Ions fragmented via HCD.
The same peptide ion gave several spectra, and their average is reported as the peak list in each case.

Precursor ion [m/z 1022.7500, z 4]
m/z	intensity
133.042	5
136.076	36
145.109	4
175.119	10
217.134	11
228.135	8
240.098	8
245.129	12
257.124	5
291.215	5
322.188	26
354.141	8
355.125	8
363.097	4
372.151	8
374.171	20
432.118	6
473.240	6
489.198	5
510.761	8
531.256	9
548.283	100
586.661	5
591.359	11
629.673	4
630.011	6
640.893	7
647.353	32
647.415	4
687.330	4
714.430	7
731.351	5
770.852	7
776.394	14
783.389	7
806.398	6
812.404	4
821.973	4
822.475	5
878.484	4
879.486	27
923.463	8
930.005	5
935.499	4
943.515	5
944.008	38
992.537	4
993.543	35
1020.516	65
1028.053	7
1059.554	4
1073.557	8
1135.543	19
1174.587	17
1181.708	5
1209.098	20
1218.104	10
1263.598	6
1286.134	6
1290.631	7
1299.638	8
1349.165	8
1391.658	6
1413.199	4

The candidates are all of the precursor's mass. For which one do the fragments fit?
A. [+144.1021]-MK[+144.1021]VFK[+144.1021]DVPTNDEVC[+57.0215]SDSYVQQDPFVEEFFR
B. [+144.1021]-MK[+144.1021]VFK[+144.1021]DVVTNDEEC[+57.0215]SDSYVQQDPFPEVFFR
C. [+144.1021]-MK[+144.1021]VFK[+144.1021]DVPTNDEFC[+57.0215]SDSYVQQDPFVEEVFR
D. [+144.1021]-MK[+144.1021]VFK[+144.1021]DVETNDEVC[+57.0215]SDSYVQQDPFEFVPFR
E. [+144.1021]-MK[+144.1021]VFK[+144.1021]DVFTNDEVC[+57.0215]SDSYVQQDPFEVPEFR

Answer: E
The b and y ions that match come to 7 for A, 9 for B, 7 for C, 9 for D and 30 for E.

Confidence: 99%
Peak labels: 133.042 is imm(C(cam)), 136.076 is imm(Y), 145.109 is cleaved tag, 175.119 is y1, 217.134 is int PF-CO, 228.135 is int VQ, 245.129 is int PF, 257.124 is int QQ, 322.188 is y2, 363.097 is int C[+57.0215]SD, 372.151 is int QQD, 374.171 is int PFE, 473.240 is int PFEV, 489.198 is int DPFE, 510.761 is y8^2, 531.256 is y4-NH3, 548.283 is y4, 586.661 is b11^3, 591.359 is b6^2, 629.673 is b12^3, 630.011 is b12^3 iso1, 640.893 is b7^2, 647.353 is y5, 647.415 is b3, 687.330 is y11-H2O^2, 714.430 is b8^2, 776.394 is y6, 783.389 is b16^3, 812.404 is b17^3, 821.973 is b10^2, 822.475 is b10^2 iso1, 879.486 is b11^2, 923.463 is y7, 935.499 is b12-NH3^2, 944.008 is b12^2, 993.543 is b13^2, 1020.516 is y8, 1073.557 is b14^2, 1135.543 is y9, 1174.587 is b16^2, 1181.708 is b6, 1209.098 is b17-H2O^2, 1218.104 is b17^2, 1263.598 is y10, 1290.631 is b18-H2O^2, 1299.638 is b18^2, 1349.165 is b19^2, 1391.658 is y11, 1413.199 is b20^2